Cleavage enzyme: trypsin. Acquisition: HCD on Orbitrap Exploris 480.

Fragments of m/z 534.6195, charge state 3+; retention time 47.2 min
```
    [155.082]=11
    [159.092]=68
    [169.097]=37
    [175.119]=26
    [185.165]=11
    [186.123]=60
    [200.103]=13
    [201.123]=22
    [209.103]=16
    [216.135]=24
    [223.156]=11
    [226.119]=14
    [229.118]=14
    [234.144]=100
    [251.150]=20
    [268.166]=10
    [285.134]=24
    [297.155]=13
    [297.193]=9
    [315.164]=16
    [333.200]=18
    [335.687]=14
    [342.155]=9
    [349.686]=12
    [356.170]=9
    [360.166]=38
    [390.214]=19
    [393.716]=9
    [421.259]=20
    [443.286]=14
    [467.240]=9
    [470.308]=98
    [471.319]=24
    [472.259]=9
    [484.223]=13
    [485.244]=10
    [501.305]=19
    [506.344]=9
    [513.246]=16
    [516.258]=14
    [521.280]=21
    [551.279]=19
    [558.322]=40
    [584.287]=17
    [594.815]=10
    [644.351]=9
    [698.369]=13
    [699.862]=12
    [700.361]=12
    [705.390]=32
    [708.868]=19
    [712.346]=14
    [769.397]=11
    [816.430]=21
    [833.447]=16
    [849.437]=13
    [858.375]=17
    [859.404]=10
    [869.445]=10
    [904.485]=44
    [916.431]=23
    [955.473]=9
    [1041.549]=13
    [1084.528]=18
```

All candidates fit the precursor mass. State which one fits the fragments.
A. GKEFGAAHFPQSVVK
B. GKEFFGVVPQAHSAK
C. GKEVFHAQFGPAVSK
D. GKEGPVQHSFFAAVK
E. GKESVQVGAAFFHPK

Best fit: C
b and y ion matches: 4 for A, 4 for B, 17 for C, 5 for D and 4 for E.

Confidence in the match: 99%
Assigned peaks: 234.144 [y2]; 501.305 [y5]; 558.322 [y6]; 705.390 [y7]; 833.447 [y8]; 904.485 [y9]; 1041.549 [y10]; 521.280 [y10²⁺]; 594.815 [y11²⁺]; 644.351 [y12²⁺]; 708.868 [y13²⁺]; 186.123 [b2]; 315.164 [b3]; 698.369 [b6]; 349.686 [b6²⁺]; 769.397 [b7]; 551.279 [b10²⁺]; 216.135 [y2-H2O]; 816.430 [y8-NH3]; 699.862 [y13-H2O²⁺]; 700.361 [y13-NH3²⁺]; 169.097 [b2-NH3]; 297.155 [b3-H2O]; 1084.528 [b10-NH3]; 155.082 [int GP]; 200.103 [int AQ]; 201.123 [int EV-CO]; 209.103 [int HA]; 226.119 [int GPA]; 229.118 [int EV]; 268.166 [int PAV]; 285.134 [int FH]; 356.170 [int FHA]; 513.246 [int EVFH]